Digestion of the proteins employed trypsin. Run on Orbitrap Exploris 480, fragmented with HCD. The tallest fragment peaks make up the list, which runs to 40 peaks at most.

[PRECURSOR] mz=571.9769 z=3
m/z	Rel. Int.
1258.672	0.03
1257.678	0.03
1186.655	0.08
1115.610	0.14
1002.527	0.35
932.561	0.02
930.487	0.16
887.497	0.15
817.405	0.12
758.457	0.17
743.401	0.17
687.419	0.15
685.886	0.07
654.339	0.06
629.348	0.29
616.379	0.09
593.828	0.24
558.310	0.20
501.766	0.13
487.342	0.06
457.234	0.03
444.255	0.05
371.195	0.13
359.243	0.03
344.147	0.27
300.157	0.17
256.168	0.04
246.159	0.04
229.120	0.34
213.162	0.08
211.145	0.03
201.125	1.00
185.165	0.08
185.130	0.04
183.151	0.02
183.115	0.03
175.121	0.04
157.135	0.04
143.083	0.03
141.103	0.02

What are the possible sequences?
1) DIDLAALDEAAEKLAR (prob. 99%)

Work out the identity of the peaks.
| m/z | ion |
|---|---|
| 201.125 | a2 |
| 1002.527 | y9 |
| 229.120 | b2 |
| 629.348 | y12++ |
| 344.147 | b3 |
| 593.828 | y11++ |
| 558.310 | y10++ |
| 743.401 | y14++ |
| 300.157 | int(DLA) |
| 758.457 | y7 |
| 887.497 | y8 |
| 687.419 | y6 |
| 1115.610 | y10 |
| 371.195 | int(DLAA) |
| 501.766 | y9++ |
| 616.379 | y5 |
| 1186.655 | y11 |
| 685.886 | y13++ |
| 487.342 | y4 |
| 444.255 | y8++ |
| 175.121 | y1 |
| 256.168 | int(LAA) |
| 157.135 | int(LA-CO) |
| 185.130 | int(LA) |
| 246.159 | y2 |
| 143.083 | int(AA) |
| 359.243 | y3 |
| 457.234 | b4 |
| 1258.672 | y12 iso1 |
| 1257.678 | y12 |

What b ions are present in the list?
b2, b3 and b4.

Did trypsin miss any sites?
1 skipped, after K13.

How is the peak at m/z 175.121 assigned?
The peak at m/z 175.121 is assigned to y1, which represents the last residue (R), charge 1+.